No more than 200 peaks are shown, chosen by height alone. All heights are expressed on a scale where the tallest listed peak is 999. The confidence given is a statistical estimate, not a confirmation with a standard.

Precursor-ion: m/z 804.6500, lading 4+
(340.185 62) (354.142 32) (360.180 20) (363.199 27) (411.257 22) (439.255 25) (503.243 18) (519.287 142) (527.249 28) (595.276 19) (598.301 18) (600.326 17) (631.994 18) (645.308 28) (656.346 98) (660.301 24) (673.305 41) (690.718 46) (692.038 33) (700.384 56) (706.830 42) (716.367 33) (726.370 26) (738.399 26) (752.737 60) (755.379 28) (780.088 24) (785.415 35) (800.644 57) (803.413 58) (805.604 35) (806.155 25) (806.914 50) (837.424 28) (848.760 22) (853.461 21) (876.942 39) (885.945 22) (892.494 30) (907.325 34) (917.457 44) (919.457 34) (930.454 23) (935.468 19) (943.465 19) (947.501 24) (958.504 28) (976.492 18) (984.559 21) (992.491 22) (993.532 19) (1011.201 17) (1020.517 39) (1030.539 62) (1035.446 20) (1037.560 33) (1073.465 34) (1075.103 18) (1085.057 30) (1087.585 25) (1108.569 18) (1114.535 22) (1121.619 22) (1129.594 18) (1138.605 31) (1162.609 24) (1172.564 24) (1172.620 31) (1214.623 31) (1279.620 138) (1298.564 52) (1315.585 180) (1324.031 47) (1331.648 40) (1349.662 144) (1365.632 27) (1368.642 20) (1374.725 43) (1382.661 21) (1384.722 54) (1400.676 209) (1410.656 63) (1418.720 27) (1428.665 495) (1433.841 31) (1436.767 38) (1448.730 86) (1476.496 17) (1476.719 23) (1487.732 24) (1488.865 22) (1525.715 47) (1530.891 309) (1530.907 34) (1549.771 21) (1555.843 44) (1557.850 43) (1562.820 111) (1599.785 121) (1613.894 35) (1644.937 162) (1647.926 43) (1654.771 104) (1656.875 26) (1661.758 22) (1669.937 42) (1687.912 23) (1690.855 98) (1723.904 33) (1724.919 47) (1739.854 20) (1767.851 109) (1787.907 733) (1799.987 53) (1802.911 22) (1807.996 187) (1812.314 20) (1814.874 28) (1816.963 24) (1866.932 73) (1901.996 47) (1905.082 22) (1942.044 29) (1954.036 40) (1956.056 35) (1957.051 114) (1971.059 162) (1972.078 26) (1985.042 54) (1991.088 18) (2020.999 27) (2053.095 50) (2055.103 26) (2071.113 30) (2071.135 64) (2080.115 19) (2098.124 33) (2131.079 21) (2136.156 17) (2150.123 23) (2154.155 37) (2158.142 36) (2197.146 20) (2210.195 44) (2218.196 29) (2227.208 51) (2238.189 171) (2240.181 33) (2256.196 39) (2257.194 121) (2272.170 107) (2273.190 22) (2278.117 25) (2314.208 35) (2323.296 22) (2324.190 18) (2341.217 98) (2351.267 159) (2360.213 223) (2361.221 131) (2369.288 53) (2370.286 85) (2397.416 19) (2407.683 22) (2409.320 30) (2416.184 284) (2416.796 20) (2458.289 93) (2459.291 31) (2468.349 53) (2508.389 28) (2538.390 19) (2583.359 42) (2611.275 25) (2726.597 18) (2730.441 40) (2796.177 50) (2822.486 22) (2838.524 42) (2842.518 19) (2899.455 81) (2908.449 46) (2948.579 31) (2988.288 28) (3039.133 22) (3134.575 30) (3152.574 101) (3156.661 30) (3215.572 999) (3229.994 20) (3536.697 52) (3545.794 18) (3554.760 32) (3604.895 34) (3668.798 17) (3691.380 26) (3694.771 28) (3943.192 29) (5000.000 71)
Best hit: KDWGWKHDFDLPELVATM[Oxidation]LNFHGVSTR [90%]
Mods: oxidation on M18
Molecular formula: C147H215N39O41S
Error: +1.6 ppm
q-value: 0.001
Protein match: L-threonine 3-dehydrogenase, mitochondrial (Tdh, Q8K3F7)
Residues: 342-368
Neutral mass: 3214.571 Da
Identified fragments: internal-LPE = 340.185; y3 = 363.199; internal-PELV = 439.255; y5 = 519.287; b8(2+) = 527.249; y6 = 656.346; b5 = 673.305; y15-17(2+) = 837.424; y16-17(2+) = 885.945; y8 = 917.457; y9 = 1030.539; y11-64 = 1214.623; b10-17 = 1298.564; b10 = 1315.585; y12-18 = 1331.648; y12 = 1349.662; b23-18(2+) = 1368.642; y13-64 = 1384.722; a11 = 1400.676; b11-18 = 1410.656; b11 = 1428.665; y13 = 1448.730; b12 = 1525.715; b13 = 1654.771; y15 = 1690.855; y16-64 = 1723.904; y16-64 iso1 = 1724.919; a14 = 1739.854; b14 = 1767.851; y16 = 1787.907; b17-18 = 2020.999; y20 = 2278.117; y25-64 = 2908.449; precursor = 3215.572

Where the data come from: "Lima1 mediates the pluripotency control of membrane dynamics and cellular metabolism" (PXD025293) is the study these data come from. The sample originates from Mus musculus. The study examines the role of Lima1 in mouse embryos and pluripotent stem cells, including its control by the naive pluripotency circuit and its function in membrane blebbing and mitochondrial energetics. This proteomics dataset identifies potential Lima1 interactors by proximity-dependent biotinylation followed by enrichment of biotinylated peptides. Conditions of this sample: treatment: proximity-dependent biotinylation of Lima1 interactors; extract: anti-biotin antibody enrichment of biotinylated peptides. Enzyme used for proteolysis: trypsin. Instrument = timsTOF Pro. Where isotope peaks gave a fragment's charge, it was converted to its singly charged m/z.